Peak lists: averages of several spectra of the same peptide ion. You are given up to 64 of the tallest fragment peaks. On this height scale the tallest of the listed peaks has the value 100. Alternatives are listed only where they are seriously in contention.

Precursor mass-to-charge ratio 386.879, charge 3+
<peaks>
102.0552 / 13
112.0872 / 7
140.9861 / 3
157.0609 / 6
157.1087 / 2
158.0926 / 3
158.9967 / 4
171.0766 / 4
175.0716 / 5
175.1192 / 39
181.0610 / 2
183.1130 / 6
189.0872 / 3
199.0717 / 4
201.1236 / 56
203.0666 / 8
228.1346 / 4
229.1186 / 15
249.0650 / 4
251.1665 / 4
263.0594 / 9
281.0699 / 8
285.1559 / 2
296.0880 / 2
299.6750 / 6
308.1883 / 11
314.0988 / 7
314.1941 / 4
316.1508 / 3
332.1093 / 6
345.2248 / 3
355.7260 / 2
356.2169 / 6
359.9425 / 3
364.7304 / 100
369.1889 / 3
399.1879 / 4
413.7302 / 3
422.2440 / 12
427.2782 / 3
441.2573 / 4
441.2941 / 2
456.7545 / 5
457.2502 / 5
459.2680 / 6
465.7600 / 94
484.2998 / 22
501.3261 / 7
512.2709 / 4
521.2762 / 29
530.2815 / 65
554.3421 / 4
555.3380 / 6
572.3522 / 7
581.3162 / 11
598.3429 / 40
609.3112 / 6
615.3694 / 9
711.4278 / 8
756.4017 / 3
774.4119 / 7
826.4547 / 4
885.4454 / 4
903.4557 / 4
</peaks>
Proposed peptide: VESDINGLRR
Confidence: very high
Chemical formula: C47H83N17O17; Calculated mass: 1157.6153 Da; Bond coverage: 7 of 9; Order not fixed by the main ion series: G7-R9
Marked peaks: 102.0552 is Imm-E, 112.0872 is Imm-R-NH3, 157.1087 is y1-H2O, 158.0926 is y1-NH3, 175.0716 is int. SD-CO, 175.1192 is y1, 201.1236 is a2, 203.0666 is int. SD, 228.1346 is int. IN, 229.1186 is b2, 251.1665 is y4^2, 285.1559 is int. ING, 299.6750 is y5-NH3^2, 308.1883 is y5^2, 314.0988 is int. ESD-H2O, 314.1941 is y2-NH3, 316.1508 is b3, 332.1093 is int. ESD, 356.2169 is y6-NH3^2, 364.7304 is y6^2, 413.7302 is y7-NH3^2, 422.2440 is y7^2, 427.2782 is y3-NH3, 441.2573 is int. NGLR, 456.7545 is y8-H2O^2, 457.2502 is y8-NH3^2, 465.7600 is y8^2, 484.2998 is y4-NH3, 501.3261 is y4, 521.2762 is y9-H2O^2, 530.2815 is y9^2, 598.3429 is y5-NH3, 615.3694 is y5, 711.4278 is y6-NH3, 826.4547 is y7-NH3

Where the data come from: Source species: Homo sapiens. Fragmentation technique: HCD.